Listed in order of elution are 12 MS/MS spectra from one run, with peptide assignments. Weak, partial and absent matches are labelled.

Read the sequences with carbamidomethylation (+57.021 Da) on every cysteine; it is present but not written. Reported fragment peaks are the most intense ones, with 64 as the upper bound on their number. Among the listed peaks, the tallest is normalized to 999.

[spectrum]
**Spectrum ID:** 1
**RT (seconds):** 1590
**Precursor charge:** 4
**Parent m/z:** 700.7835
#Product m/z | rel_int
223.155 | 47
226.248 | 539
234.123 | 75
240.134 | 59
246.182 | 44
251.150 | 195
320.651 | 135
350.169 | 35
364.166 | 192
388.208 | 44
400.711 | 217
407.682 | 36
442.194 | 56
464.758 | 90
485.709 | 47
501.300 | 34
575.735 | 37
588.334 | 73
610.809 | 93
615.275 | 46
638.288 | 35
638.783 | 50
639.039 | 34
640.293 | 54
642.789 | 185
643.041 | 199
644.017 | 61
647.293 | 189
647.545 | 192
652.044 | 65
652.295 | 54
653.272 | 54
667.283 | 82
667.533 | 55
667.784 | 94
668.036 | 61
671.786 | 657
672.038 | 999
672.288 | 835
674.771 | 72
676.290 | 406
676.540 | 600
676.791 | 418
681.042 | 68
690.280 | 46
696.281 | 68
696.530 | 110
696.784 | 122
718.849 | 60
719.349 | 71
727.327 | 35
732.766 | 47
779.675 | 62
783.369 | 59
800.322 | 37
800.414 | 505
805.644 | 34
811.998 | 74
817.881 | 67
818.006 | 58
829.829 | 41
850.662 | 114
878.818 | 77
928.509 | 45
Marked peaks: [(223.155, "a2"), (246.182, "y2"), (251.150, "b2"), (320.651, "b5^2"), (364.166, "b6^2"), (388.208, "b3"), (400.711, "y8^2"), (407.682, "b7^2"), (442.194, "b8-H3PO4^2"), (464.758, "y9^2"), (485.709, "b9-H3PO4^2"), (501.300, "y5"), (588.334, "y6"), (610.809, "y11^2"), (640.293, "b5"), (676.290, "parent-H3PO4^4"), (676.540, "parent-H3PO4^4 isotope"), (676.791, "parent-H3PO4^4 2nd isotope"), (696.281, "parent-H2O^4"), (696.530, "parent-NH3^4"), (696.784, "parent-NH3^4 isotope"), (718.849, "y13^2"), (719.349, "y13^2 isotope"), (727.327, "b6"), (783.369, "y14^2"), (800.414, "y8"), (817.881, "y15-H3PO4^2"), (850.662, "y22^3"), (928.509, "y9")]
Leading candidate: IHHHDSSS(+79.97)SS(+79.97)ESEYEKPDSPSAVK (prob. 50%); alternatively IHHHDSS(+79.97)SSS(+79.97)ESEYEKPDSPSAVK (prob. 30%); alternatively IHHHDSSSS(+79.97)S(+79.97)ESEYEKPDSPSAVK (prob. 10%)
The site of the modification is ambiguous.
Neutral mass: 2799.105 Da

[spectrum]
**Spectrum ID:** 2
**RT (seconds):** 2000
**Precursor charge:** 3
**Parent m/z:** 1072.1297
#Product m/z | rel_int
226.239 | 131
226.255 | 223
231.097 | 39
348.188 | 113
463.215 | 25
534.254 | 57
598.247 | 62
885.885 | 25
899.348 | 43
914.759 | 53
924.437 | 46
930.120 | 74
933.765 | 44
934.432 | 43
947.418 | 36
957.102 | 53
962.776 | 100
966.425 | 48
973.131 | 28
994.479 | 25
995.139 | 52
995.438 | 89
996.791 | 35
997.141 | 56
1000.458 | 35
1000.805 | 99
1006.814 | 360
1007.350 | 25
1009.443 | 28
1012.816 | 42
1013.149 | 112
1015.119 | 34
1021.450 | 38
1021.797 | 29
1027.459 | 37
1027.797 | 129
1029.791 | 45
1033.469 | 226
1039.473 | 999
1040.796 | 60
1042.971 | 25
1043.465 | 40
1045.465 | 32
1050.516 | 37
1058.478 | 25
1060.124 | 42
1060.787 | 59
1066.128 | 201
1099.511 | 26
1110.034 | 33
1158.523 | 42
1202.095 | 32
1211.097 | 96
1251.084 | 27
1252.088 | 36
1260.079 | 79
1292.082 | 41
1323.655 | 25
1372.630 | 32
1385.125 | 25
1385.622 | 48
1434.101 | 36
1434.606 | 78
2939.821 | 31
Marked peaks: [(231.097, "b2"), (348.188, "y3"), (463.215, "y4"), (534.254, "y5"), (598.247, "b7-H3PO4"), (899.348, "y8"), (966.425, "y28^3"), (995.438, "y29^3"), (1039.473, "parent-H3PO4^3"), (1042.971, "y20^2"), (1043.465, "y20^2 isotope"), (1050.516, "y21-H3PO4^2"), (1066.128, "parent-H2O^3"), (1099.511, "y21^2"), (1158.523, "b23^2"), (1211.097, "y24-H3PO4^2"), (1251.084, "y24-H2O^2"), (1260.079, "y24^2"), (1292.082, "b26-H3PO4^2"), (1385.125, "b28-H3PO4^2"), (1385.622, "b28-H3PO4^2 isotope"), (1434.101, "b28^2"), (1434.606, "b28^2 isotope")]
Leading candidate: TESGPGS(+79.97)PSHLSNRPSSGGSVTRPS(+79.97)TADSNK (prob. 35%); alternatively TESGPGS(+79.97)PSHLSNRPSSGGSVTRPST(+79.97)ADSNK (prob. 20%); alternatively TES(+79.97)GPGSPSHLSNRPSSGGSVTRPS(+79.97)TADSNK (prob. 15%); alternatively TES(+79.97)GPGSPSHLSNRPSSGGSVTRPST(+79.97)ADSNK (prob. 10%); alternatively anything else (prob. 20%)
The site of the modification is ambiguous.
Neutral mass: 3213.367 Da

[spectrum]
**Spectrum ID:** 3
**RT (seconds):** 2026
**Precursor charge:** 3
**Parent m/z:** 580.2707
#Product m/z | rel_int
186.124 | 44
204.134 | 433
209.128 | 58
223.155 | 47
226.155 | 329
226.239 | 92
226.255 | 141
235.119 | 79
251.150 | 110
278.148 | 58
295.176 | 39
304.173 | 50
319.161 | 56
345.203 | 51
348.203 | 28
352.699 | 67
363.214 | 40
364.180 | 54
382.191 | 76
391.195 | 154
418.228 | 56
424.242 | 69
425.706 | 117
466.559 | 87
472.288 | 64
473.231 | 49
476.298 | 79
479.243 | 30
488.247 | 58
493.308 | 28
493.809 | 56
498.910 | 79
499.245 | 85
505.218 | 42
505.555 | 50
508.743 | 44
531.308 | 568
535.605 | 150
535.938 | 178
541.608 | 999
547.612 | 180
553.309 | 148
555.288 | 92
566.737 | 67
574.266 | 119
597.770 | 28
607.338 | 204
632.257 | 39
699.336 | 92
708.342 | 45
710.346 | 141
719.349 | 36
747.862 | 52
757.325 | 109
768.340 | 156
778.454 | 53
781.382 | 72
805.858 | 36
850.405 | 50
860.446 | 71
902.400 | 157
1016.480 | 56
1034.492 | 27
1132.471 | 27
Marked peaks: [(186.124, "y2-H2O"), (204.134, "y2"), (209.128, "b2-NH3"), (223.155, "int. HL-CO"), (226.155, "b2"), (235.119, "int. PH"), (251.150, "int. HL"), (278.148, "y5^2"), (304.173, "b5^2"), (319.161, "y3"), (345.203, "b3-H2O"), (348.203, "int. PHL"), (352.699, "b6^2"), (363.214, "b3"), (382.191, "y7-H2O^2"), (391.195, "y7^2"), (418.228, "y4"), (425.706, "y8-H3PO4^2"), (476.298, "b4"), (479.243, "int. PHLM"), (505.218, "y13^3"), (505.555, "y13^3 isotope"), (547.612, "parent-H3PO4^3"), (555.288, "y5"), (566.737, "y10^2"), (574.266, "parent-H2O^3"), (607.338, "b5"), (632.257, "y11^2"), (708.342, "y13-H3PO4^2"), (719.349, "b13-H3PO4^2"), (747.862, "b14-H3PO4^2"), (757.325, "y13^2"), (768.340, "b13^2"), (781.382, "y7"), (805.858, "y14^2"), (850.405, "y8-H3PO4"), (860.446, "b8-H3PO4"), (1034.492, "y10-H3PO4"), (1132.471, "y10")]
Leading candidate: KPHLMPSS(+79.97)PEHVDGK (prob. 95%)
Modified residues: phosphorylation on S8
Calculated mass: 1737.7910 Da
Explained intensity: 49%
Neutral mass: 1737.790 Da

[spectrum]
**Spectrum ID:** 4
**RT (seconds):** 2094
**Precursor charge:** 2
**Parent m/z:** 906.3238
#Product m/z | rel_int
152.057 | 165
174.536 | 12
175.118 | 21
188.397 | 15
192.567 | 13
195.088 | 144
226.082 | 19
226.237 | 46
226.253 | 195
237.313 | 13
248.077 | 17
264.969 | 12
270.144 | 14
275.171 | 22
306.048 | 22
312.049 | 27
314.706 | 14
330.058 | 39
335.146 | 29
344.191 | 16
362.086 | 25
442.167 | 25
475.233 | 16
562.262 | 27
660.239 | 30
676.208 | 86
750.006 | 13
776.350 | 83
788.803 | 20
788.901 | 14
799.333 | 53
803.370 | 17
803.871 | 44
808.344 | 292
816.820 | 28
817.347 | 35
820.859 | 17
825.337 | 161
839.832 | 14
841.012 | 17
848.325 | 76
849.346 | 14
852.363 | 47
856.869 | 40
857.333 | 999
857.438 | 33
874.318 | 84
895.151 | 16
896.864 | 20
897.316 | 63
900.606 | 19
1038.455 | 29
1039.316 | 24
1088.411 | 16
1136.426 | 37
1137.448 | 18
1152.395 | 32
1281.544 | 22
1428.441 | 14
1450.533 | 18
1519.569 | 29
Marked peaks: [(195.088, "b2"), (275.171, "y2"), (335.146, "b4-H3PO4"), (344.191, "y3-H3PO4"), (362.086, "b3"), (442.167, "y3"), (475.233, "y4-H3PO4"), (562.262, "y5-H3PO4"), (660.239, "y5"), (676.208, "b7"), (788.803, "y15-H3PO4^2"), (857.333, "parent-H3PO4^2"), (874.318, "parent-CH4SO^2"), (897.316, "parent-H2O^2"), (1038.455, "y9-H3PO4"), (1039.316, "b10"), (1136.426, "y9"), (1152.395, "b11"), (1281.544, "y12-H3PO4"), (1450.533, "y13"), (1519.569, "y14-H3PO4")]
Leading candidate: HGS(+79.97)AGADSEM(+15.99)LSMS(+79.97)QK (prob. 98%)
Modified residues: phosphorylation on S3, oxidation on M10 and phosphorylation on S14
Calculated mass: 1810.6304 Da
Explained intensity: 50%
Neutral mass: 1810.633 Da

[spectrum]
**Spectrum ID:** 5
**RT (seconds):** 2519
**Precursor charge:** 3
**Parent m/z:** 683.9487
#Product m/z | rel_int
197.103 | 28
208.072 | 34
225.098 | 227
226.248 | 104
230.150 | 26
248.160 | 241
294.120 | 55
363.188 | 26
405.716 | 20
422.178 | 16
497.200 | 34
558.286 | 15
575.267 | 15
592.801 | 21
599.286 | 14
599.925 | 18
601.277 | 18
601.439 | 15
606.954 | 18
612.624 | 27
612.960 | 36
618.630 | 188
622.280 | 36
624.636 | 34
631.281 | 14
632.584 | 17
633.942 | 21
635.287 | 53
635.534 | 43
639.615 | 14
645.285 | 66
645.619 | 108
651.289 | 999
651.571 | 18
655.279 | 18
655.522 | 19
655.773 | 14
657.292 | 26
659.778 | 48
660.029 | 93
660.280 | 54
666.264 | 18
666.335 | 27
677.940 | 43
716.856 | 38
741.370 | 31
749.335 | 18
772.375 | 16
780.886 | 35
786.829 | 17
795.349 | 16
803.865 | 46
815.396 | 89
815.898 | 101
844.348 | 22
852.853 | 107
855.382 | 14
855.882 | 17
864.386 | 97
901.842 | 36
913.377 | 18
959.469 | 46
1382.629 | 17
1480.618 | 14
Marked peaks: [(197.103, "a2"), (225.098, "b2"), (230.150, "y2-H2O"), (248.160, "y2"), (294.120, "b3-H3PO4"), (363.188, "y3"), (422.178, "b4-H3PO4"), (497.200, "b8-H3PO4^2"), (558.286, "y10^2"), (575.267, "y5"), (592.801, "y11-H3PO4^2"), (651.289, "parent-H3PO4^3"), (666.335, "y12-H3PO4^2"), (677.940, "parent-H2O^3"), (716.856, "y13-H3PO4^2"), (749.335, "y7"), (780.886, "y14-H3PO4^2"), (852.853, "b15-H3PO4^2"), (864.386, "y15-H3PO4^2"), (901.842, "b15^2"), (913.377, "y15^2"), (959.469, "y9")]
Leading candidate: SHS(+79.97)QTFS(+79.97)RPLSSPDDTK (prob. 98%)
Modified residues: phosphorylation on S3 and phosphorylation on S7
Calculated mass: 2048.8242 Da
Explained intensity: 57%
Neutral mass: 2048.824 Da

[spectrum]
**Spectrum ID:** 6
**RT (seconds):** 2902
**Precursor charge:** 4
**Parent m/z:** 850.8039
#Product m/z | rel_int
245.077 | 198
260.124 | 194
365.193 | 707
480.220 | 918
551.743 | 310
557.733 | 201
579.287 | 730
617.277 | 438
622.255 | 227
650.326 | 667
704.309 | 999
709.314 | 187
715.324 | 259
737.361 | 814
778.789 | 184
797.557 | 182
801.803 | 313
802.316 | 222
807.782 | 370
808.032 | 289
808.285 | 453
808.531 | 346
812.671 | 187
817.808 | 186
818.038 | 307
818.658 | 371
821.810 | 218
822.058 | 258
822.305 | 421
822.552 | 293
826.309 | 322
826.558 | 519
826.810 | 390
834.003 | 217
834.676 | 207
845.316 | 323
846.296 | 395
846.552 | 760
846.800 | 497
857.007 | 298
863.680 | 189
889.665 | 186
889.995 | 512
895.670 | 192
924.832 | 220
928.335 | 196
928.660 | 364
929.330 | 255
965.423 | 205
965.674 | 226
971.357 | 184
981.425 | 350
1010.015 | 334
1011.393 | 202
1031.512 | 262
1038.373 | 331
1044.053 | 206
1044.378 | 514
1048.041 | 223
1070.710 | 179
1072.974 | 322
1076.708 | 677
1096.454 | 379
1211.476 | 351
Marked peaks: [(260.124, "b3"), (551.743, "y10^2"), (704.309, "y7-NH3"), (709.314, "y13^2"), (807.782, "y28^4"), (808.032, "y28^4 isotope"), (808.285, "y28^4 2nd isotope"), (808.531, "y28^4 3rd isotope"), (826.309, "parent-H3PO4^4"), (826.558, "parent-H3PO4^4 isotope"), (826.810, "parent-H3PO4^4 2nd isotope"), (846.296, "parent-H2O^4"), (846.552, "parent-NH3^4"), (846.800, "parent-NH3^4 isotope"), (928.335, "y24^3"), (965.423, "y9"), (971.357, "y25^3"), (1076.708, "y28^3")]
Leading candidate: TASNDES(+79.97)SS(+79.97)FDGHDEEDSVEHDESTADTAR (prob. 15%); alternatively TASNDES(+79.97)S(+79.97)SFDGHDEEDSVEHDESTADTAR (prob. 15%); alternatively TASNDESS(+79.97)S(+79.97)FDGHDEEDSVEHDESTADTAR (prob. 15%); alternatively anything else (prob. 55%)
The site of the modification is ambiguous.
Neutral mass: 3399.186 Da

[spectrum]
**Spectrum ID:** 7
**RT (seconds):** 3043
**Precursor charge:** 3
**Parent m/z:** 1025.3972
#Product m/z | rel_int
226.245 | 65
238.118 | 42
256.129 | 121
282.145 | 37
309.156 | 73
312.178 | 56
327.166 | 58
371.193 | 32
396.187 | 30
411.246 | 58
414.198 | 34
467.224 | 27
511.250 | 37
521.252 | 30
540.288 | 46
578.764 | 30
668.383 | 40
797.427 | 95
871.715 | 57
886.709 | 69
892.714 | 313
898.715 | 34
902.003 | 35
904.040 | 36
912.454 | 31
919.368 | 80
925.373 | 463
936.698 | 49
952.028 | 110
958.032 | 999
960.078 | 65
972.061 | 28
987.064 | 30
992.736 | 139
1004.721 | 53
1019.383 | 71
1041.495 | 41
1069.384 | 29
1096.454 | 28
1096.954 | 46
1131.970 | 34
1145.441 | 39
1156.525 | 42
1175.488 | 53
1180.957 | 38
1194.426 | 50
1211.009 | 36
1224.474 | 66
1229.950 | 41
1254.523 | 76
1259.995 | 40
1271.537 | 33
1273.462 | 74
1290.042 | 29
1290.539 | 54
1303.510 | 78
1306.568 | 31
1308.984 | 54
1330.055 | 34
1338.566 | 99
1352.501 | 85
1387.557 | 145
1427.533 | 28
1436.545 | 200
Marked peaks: [(238.118, "int. PAS-H2O"), (256.129, "int. PAS"), (282.145, "b3-H2O"), (312.178, "y2"), (327.166, "int. PASA"), (371.193, "b4"), (411.246, "y3"), (414.198, "int. PASAS"), (511.250, "b6-H2O"), (521.252, "y8^2"), (540.288, "y4"), (578.764, "y9^2"), (668.383, "y5"), (797.427, "y6"), (912.454, "y7"), (958.032, "y24^3"), (992.736, "parent-H3PO4^3"), (1041.495, "y8"), (1069.384, "y16^2"), (1145.441, "y18-H3PO4^2"), (1156.525, "y9"), (1180.957, "y19-H3PO4^2"), (1194.426, "y18^2"), (1224.474, "y20-H3PO4^2"), (1229.950, "y19^2"), (1254.523, "y10-NH3"), (1259.995, "y21-H3PO4^2"), (1273.462, "y20^2"), (1303.510, "y22-H3PO4^2"), (1308.984, "y21^2"), (1352.501, "y22^2"), (1387.557, "y24-H3PO4^2"), (1427.533, "y24-H2O^2"), (1436.545, "y24^2")]
Leading candidate: TTPASASASYFHTM(+15.99)S(+79.97)S(+79.97)DDEDEKEVHR (prob. 35%); alternatively TTPASASASYFHT(+79.97)M(+15.99)S(+79.97)SDDEDEKEVHR (prob. 20%); alternatively TTPASASASYFHT(+79.97)M(+15.99)SS(+79.97)DDEDEKEVHR (prob. 20%); alternatively TTPASASAS(+79.97)YFHTM(+15.99)S(+79.97)SDDEDEKEVHR (prob. 5%); alternatively anything else (prob. 20%)
The site of the modification is ambiguous.
Neutral mass: 3073.170 Da

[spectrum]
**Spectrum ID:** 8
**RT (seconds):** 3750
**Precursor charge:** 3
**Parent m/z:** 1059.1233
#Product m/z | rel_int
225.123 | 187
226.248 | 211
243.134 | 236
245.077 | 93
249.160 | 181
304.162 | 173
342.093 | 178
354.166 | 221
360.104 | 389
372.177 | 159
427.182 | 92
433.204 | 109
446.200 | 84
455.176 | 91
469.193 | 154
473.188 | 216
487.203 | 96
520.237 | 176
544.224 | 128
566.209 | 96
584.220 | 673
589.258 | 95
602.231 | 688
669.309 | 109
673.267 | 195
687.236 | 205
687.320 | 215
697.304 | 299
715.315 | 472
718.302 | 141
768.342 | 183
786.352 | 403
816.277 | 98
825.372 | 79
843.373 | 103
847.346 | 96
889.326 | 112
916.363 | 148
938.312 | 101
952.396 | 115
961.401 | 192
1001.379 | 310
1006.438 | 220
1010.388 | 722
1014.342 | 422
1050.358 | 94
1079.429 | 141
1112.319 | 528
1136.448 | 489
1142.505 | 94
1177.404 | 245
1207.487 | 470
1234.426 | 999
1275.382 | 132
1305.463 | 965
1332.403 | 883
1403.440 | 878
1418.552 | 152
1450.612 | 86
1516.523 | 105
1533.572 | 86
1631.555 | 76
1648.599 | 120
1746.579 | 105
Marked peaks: [(249.160, "a2"), (843.373, "b16^2"), (1142.505, "y21^2"), (1450.612, "b27^2")]
Leading candidate: YLDDDNGVIASADAHQES(+79.97)DSSSVVDKTEK (prob. 20%); alternatively YLDDDNGVIASADAHQESDSSS(+79.97)VVDKTEK (prob. 10%); alternatively YLDDDNGVIASADAHQESDS(+79.97)SSVVDKTEK (prob. 10%); alternatively YLDDDNGVIASADAHQESDSS(+79.97)SVVDKTEK (prob. 10%); alternatively anything else (prob. 50%)
The site of the modification is ambiguous.
Neutral mass: 3174.348 Da

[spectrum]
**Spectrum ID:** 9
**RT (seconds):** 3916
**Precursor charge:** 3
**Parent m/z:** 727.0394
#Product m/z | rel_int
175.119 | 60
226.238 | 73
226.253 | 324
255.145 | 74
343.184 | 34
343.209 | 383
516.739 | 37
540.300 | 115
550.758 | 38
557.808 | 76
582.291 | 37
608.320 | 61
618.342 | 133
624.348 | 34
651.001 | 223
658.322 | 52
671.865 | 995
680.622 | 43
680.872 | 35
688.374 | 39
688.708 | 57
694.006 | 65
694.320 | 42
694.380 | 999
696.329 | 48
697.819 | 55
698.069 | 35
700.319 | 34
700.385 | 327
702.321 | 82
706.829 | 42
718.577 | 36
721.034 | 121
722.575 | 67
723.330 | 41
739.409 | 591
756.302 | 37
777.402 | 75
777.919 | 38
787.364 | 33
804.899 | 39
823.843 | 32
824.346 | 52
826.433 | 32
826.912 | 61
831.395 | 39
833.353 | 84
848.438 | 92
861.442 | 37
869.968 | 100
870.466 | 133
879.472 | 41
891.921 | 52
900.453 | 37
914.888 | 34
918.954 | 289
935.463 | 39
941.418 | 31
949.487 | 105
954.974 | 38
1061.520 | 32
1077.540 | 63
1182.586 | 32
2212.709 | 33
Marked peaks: [(175.119, "y1"), (255.145, "y2-NH3"), (343.209, "y3"), (540.300, "b10^2"), (550.758, "y10^2"), (624.348, "b6"), (651.001, "y18^3"), (671.865, "b13-H3PO4^2"), (694.380, "parent-H3PO4^3"), (721.034, "parent-H2O^3"), (739.409, "y7"), (777.919, "y15-H3PO4^2"), (826.433, "b8"), (826.912, "y15^2"), (861.442, "b16^2"), (869.968, "b17-H3PO4^2"), (870.466, "b17-H3PO4^2 isotope"), (918.954, "b17^2")]
Leading candidate: LDAARPTTPRPPS(+79.97)PLADAPR (prob. 90%)
Modified residues: phosphorylation on S13
Calculated mass: 2178.0947 Da
Explained intensity: 60%
Neutral mass: 2178.096 Da

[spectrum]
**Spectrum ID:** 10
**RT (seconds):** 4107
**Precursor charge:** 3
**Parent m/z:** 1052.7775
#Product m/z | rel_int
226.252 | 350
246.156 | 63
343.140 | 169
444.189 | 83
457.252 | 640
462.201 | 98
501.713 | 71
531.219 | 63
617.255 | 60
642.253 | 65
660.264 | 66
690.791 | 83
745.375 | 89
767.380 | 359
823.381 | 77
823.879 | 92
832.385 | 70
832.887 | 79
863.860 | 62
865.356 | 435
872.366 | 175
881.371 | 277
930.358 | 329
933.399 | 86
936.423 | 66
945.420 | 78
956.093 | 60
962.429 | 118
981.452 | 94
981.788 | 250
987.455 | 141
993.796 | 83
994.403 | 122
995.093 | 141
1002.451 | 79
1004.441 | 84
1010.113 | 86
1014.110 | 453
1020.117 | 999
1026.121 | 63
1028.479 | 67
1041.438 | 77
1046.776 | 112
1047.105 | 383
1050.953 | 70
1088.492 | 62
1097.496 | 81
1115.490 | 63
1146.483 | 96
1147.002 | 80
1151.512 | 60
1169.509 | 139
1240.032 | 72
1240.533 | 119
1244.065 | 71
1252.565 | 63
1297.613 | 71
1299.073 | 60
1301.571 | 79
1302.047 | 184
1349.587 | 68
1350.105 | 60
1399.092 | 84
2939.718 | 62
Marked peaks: [(246.156, "y2"), (343.140, "b3-H2O"), (444.189, "b4-H2O"), (457.252, "y4"), (462.201, "b4"), (501.713, "y9^2"), (531.219, "b5-H2O"), (617.255, "y12^2"), (660.264, "b6-H2O"), (690.791, "y13^2"), (767.380, "y8-H3PO4"), (865.356, "y8"), (881.371, "y17-H3PO4^2"), (930.358, "y17^2"), (945.420, "y18-H3PO4^2"), (962.429, "b16^2"), (994.403, "y18^2"), (1020.117, "parent-H3PO4^3"), (1046.776, "parent-H2O^3"), (1047.105, "parent-NH3^3"), (1050.953, "y19^2"), (1097.496, "b20-H3PO4^2"), (1146.483, "y11"), (1151.512, "b10-H2O"), (1169.509, "b10"), (1240.032, "y22^2"), (1240.533, "y22^2 isotope"), (1297.613, "b11"), (1299.073, "y24-H3PO4^2"), (1301.571, "b24-H3PO4^2"), (1349.587, "y25-H3PO4^2")]
Leading candidate: SSWTSESYQLKPQSS(+79.97)FSGSHPSGS(+79.97)PNAR (prob. 50%); alternatively SSWTSESYQLKPQS(+79.97)SFSGSHPSGS(+79.97)PNAR (prob. 30%); alternatively anything else (prob. 20%)
The site of the modification is ambiguous.
Neutral mass: 3155.311 Da

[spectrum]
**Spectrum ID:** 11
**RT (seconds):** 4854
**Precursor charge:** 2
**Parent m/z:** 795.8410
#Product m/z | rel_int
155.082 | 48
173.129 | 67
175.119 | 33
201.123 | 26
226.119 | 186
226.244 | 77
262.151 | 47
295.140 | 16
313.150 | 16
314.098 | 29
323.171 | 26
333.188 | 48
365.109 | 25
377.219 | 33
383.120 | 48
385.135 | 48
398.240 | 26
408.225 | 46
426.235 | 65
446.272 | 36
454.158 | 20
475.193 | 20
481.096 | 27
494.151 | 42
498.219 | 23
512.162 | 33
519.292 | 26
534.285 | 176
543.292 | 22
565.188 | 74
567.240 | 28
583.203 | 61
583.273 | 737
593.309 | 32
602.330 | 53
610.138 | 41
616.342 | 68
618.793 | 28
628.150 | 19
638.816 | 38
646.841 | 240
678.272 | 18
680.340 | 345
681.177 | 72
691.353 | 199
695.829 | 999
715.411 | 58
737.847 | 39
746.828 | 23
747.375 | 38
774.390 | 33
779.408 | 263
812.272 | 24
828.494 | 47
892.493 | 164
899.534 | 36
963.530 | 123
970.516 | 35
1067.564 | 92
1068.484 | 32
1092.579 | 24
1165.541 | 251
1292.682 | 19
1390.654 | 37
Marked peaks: [(175.119, "y1"), (262.151, "y2"), (333.188, "y3"), (446.272, "y4"), (481.096, "b4-H2O"), (593.309, "y5"), (610.138, "b5-H2O"), (616.342, "y6-CH4SO"), (628.150, "b5"), (638.816, "y12-H3PO4^2"), (680.340, "y6"), (681.177, "b6-H2O"), (715.411, "y7-CH4SO"), (779.408, "y7"), (812.272, "b7"), (828.494, "y8-CH4SO"), (892.493, "y8"), (899.534, "y9-CH4SO"), (963.530, "y9"), (1092.579, "y10")]
Leading candidate: ESS(+79.97)DEALVSM(+15.99)LASR (prob. 80%); alternatively ES(+79.97)SDEALVSM(+15.99)LASR (prob. 15%)
The site of the modification is ambiguous.
Neutral mass: 1589.667 Da

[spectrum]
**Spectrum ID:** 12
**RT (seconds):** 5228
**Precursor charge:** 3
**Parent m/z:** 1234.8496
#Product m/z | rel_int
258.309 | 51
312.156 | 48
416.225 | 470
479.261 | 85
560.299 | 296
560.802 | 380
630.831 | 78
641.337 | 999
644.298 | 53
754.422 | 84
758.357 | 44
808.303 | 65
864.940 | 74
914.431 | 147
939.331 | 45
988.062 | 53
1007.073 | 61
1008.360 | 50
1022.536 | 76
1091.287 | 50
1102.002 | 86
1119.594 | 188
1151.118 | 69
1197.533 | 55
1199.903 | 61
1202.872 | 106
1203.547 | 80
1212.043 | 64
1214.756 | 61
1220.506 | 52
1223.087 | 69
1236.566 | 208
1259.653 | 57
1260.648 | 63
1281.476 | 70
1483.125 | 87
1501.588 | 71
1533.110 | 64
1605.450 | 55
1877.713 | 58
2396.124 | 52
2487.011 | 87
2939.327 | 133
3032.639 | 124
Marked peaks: [(312.156, "int. PVD"), (416.225, "y4"), (479.261, "int. PPGNI"), (560.299, "y11^2"), (560.802, "y11^2 isotope"), (641.337, "y6"), (754.422, "y7"), (758.357, "y15^2"), (808.303, "b7"), (864.940, "y18-H3PO4^2"), (1022.536, "y10"), (1119.594, "y11"), (1259.653, "y13-H3PO4"), (1260.648, "y13-H3PO4 isotope"), (1281.476, "b12")]
Leading candidate: TEDEDFAEGSEAGYSSSNPVDSAAS(+79.97)PPGNIPQPSGR (prob. 90%)
Modified residues: phosphorylation on S25
Calculated mass: 3701.5279 Da
Explained intensity: 57%
Neutral mass: 3701.527 Da

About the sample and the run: The sample material stems from Arabidopsis thaliana. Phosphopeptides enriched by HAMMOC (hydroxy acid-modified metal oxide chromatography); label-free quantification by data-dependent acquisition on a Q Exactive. Sample details: strain: Col-0; genotype: wild type; material: root; treatment: abscisic acid (ABA); dose: 50 µM; time: 0 min; extract: phosphopeptide enrichment (HAMMOC). Proteolysis: trypsin. Instrument: Q Exactive (fragmentation by HCD).